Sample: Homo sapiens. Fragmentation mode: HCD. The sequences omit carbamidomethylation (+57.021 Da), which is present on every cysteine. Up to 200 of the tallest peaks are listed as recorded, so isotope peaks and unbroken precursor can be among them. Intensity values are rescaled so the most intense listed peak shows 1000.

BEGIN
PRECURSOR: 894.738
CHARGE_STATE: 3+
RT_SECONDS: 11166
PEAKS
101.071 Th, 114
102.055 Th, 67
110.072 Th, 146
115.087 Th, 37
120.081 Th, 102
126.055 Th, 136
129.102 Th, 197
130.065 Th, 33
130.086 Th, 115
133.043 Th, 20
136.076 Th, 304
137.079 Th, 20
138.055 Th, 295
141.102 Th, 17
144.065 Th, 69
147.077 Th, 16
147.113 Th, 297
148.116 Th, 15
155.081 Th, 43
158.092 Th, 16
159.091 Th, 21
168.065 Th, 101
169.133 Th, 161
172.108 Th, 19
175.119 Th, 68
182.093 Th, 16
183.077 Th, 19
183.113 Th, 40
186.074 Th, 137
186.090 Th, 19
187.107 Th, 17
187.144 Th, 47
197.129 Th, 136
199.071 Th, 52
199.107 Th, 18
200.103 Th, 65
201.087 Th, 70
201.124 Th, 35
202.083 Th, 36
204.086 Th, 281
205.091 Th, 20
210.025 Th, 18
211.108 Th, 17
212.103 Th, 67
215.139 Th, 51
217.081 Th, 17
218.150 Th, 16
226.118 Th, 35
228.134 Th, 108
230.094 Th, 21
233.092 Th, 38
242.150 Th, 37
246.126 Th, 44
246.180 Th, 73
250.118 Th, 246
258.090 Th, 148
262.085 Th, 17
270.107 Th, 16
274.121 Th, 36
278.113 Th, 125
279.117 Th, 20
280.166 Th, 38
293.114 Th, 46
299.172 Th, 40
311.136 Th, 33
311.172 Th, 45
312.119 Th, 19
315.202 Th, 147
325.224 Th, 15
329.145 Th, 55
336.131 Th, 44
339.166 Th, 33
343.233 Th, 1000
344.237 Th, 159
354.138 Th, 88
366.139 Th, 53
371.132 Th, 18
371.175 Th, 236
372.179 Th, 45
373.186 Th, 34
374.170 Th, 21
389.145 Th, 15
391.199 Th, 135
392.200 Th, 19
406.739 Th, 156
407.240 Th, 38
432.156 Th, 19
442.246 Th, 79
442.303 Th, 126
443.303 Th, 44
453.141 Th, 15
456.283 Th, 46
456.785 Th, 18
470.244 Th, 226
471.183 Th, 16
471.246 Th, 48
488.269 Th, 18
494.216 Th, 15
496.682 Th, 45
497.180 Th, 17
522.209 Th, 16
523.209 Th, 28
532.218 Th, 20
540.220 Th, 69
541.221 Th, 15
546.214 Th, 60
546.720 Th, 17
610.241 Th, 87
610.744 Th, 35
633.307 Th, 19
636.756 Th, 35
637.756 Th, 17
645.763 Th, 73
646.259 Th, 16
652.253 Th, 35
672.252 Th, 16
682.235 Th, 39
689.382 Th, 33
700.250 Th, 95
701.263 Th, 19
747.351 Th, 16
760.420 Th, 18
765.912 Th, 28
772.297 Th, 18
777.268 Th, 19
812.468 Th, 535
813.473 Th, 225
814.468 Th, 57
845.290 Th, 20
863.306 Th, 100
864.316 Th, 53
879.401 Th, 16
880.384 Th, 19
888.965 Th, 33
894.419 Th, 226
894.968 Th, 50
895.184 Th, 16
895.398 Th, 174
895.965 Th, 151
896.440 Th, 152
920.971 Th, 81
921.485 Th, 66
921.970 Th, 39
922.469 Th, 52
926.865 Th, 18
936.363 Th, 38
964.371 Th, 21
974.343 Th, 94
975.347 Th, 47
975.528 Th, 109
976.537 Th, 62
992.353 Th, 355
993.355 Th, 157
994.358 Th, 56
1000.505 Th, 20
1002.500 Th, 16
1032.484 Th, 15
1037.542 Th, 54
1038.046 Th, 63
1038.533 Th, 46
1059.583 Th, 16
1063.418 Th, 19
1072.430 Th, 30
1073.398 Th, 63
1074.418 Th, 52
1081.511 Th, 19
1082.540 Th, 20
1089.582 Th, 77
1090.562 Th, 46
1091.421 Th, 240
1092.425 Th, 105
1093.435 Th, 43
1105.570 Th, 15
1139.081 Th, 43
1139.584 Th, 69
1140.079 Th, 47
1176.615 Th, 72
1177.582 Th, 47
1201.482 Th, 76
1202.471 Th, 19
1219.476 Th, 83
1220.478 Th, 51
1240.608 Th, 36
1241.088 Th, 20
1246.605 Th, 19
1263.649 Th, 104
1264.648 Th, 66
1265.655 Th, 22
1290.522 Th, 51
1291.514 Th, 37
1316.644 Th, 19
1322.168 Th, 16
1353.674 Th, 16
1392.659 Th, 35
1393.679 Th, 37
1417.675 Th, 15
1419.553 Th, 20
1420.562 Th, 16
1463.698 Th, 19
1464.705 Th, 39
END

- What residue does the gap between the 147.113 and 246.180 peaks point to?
  They sit 99.067 apart, and that matches valine (V) (residue mass 99.068).

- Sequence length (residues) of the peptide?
  It has 22 residues.

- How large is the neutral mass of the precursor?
  Mass (neutral) 2681.192 Da, computed as (m/z − 1.00728) × 3.

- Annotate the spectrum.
  y1+ +K at 147.11 | y2+ +V at 246.18 | y3+ +P at 343.23 | y4+ +V at 442.30 | y7+ +PCL at 812.47 | y7++ at 406.74 | y8+ +Y at 975.53 | y8++ at 488.27 | y9+ +N at 1089.58 | y10+ +S at 1176.62 | y11+ +S at 1263.65 | y12+ +E at 1392.66 | y13+ +A at 1463.70 | b2+ +ES at 217.08 | b3+ +H at 354.14 | b4+ +W at 540.22 | b5+ +C at 700.25 | b6+ +Y at 863.31 | b6++ at 432.16 | b7+ +E at 992.35 | b7++ at 496.68 | b8+ +V at 1091.42 | b8++ at 546.21 | b9+ +Q at 1219.48 | b9++ at 610.24 | b10+ +A at 1290.52 | b10++ at 645.76 | b11+ +E at 1419.55 | y1-H2O+ at 129.10 | y1-NH3+ at 130.09 | y3-H2O+ at 325.22 | y11-NH3+ at 1246.61 | b2-H2O+ at 199.07 | b3-H2O+ at 336.13 | b4-H2O+ at 522.21 | b5-H2O+ at 682.24 | b6-H2O+ at 845.29 | b7-H2O+ at 974.34 | b8-H2O+ at 1073.40 | b9-H2O+ at 1201.48 | b10-H2O++ at 636.76 | b15-H2O++ at 926.87 | a1+ at 102.06 | a5+ at 672.25 | int. VP-CO at 169.13 | int. QA-CO at 172.11 | int. AE-H2O at 183.08 | int. VP at 197.13 | int. QA at 200.10 | int. AE at 201.09 | int. SN at 202.08 | int. VQ at 228.13 | int. PC-CO at 230.09 | int. CL-CO at 246.13 | int. NY-CO at 250.12 | int. PC at 258.09 | int. CL at 274.12 | int. NY at 278.11 | int. YE at 293.11 | int. VQA at 299.17 | int. QAE-H2O at 311.14 | int. QAE at 329.15 | int. PCL at 371.18 | int. CYE at 453.14 | int. PCLV at 470.24 | imm. Q at 101.07 | imm. H at 110.07 | imm. C(cam) at 133.04 | imm. Y at 136.08 | imm. W at 159.09 | imm. Y 13C at 137.08 | y1+ 13C at 148.12 | int. NY 13C at 279.12 | y3+ 13C at 344.24 | int. PCL 13C at 372.18 | y7++ 13C at 407.24 | y4+ 13C at 443.30 | int. PCLV 13C at 471.25 | b7++ 13C at 497.18 | b4+ 13C at 541.22 | b8++ 13C at 546.72 | b9++ 13C at 610.74 | b10++ 13C at 646.26 | y7+ 13C at 813.47 | b6+ 13C at 864.32 | b7-H2O+ 13C at 975.35 | y8+ 13C at 976.54 | b7+ 13C at 993.36 | b7+ 13C2 at 994.36 | b8+ 13C at 1092.43 | b8+ 13C2 at 1093.44 | b9+ 13C at 1220.48 | y11+ 13C at 1264.65 | y11+ 13C2 at 1265.66 | b10+ 13C at 1291.51 | b11+ 13C at 1420.56

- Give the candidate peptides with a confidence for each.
    ESHWCYEVQAESSNYPCLVPVK: 99%

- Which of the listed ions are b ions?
  b2, b3, b4, b5, b6, b7, b8, b9, b10 and b11.

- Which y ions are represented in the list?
  y1, y2, y3, y4, y7, y8, y9, y10, y11, y12 and y13.